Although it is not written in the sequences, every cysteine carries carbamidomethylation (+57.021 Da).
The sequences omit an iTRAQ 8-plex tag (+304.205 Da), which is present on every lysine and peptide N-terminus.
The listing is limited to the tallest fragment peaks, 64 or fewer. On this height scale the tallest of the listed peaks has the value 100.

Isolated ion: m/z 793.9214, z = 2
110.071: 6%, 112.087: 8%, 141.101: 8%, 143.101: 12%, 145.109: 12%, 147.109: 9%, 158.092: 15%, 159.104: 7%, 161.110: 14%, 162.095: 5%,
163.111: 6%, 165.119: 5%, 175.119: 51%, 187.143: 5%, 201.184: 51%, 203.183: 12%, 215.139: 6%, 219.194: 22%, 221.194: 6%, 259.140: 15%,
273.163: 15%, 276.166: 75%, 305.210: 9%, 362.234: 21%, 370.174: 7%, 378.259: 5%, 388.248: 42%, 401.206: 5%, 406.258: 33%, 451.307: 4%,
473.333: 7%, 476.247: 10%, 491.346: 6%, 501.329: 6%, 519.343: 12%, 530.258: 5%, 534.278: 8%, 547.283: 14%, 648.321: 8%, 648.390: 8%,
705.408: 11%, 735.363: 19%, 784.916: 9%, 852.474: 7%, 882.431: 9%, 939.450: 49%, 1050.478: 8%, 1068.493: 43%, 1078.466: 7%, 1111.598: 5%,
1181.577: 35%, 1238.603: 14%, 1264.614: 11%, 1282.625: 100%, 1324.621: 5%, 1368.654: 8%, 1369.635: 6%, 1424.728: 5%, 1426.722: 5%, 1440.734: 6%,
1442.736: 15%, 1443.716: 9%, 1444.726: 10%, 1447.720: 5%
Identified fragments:
- 175.12: y1 +R
- 276.17: y2 +T
- 476.25: y4 +AE
- 547.28: y5 +A
- 735.36: y7 +ST
- 882.43: y8 +F
- 939.45: y9 +G
- 1068.49: y10 +Q[+0.9840]
- 1181.58: y11 +I
- 406.26: b1 +T
- 519.34: b2 +I
- 648.39: b3 +Q[+0.9840]
- 705.41: b4 +G
- 852.47: b5 +F
- 1111.60: b8 +STA
- 158.09: y1-NH3
- 259.14: y2-NH3
- 530.26: y5-NH3
- 1050.48: y10-H2O
- 501.33: b2-H2O
- 491.35: a2
- 784.92: precursor-H2O(2+)
- 112.09: imm(R-NH3)
- 305.21: cleaved tag
Call: TIQ[+0.9840]GFSTAAETR, probability 0.99
Elemental formula: C61[13C]7H111N18[15N]O24; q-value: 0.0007; Source protein: Uncharacterized protein (PTTT1_LOCUS39312, A0A8J9TIT4); Residues: 142-153; Protein's organism: Phaeodactylum tricornutum

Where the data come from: Organism(s): Phaeodactylum tricornutum. Experimental condition: material: cells. For digestion, trypsin was used. The data come from LTQ Orbitrap Velos.